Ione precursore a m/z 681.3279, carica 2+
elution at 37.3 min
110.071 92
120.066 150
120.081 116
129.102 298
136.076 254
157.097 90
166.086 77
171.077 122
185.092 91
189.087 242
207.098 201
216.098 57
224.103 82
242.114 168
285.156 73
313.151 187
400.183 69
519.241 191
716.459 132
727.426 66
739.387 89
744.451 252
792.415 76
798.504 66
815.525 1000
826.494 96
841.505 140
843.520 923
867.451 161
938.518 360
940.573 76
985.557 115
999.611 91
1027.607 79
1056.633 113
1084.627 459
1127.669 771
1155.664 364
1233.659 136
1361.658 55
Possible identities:
- YQRYKAGVDDF [highly likely]
Mods: none | Elemental formula: C62H88N16O19 | Calculated mass: 1360.6412 Da | Error: +0.1 ppm | Explained intensity: 9% | Bond coverage: 3 of 10 | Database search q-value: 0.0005 | Observed mass: 1360.641 Da | Stretches of unproven order: Y1-K5, A6-G7, V8-D10
Fragment ions:
110.071 92 unassigned
120.066 150 unassigned
120.081 116 Imm-F
129.102 298 unassigned
136.076 254 Imm-Y
157.097 90 unassigned
166.086 77 y1
171.077 122 unassigned
185.092 91 unassigned
189.087 242 unassigned
207.098 201 unassigned
216.098 57 unassigned
224.103 82 unassigned
242.114 168 unassigned
285.156 73 unassigned
313.151 187 unassigned
400.183 69 unassigned
519.241 191 unassigned
716.459 132 unassigned
727.426 66 unassigned
739.387 89 b5
744.451 252 unassigned
792.415 76 b6-H2O
798.504 66 unassigned
815.525 1000 unassigned
826.494 96 unassigned
841.505 140 unassigned
843.520 923 unassigned
867.451 161 b7
938.518 360 unassigned
940.573 76 unassigned
985.557 115 unassigned
999.611 91 unassigned
1027.607 79 unassigned
1056.633 113 unassigned
1084.627 459 unassigned
1127.669 771 unassigned
1155.664 364 unassigned
1233.659 136 unassigned
1361.658 55 unassigned

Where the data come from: Derived from Homo sapiens. Experimental condition: material: lung tumor tissue; clinical group: non-small cell lung carcinoma; extract: MHC class I immunoprecipitation (W6/32), eluted peptides. The peptides under study were measured in the absence of a protease digestion step. Mass spectrometer: orbitrap.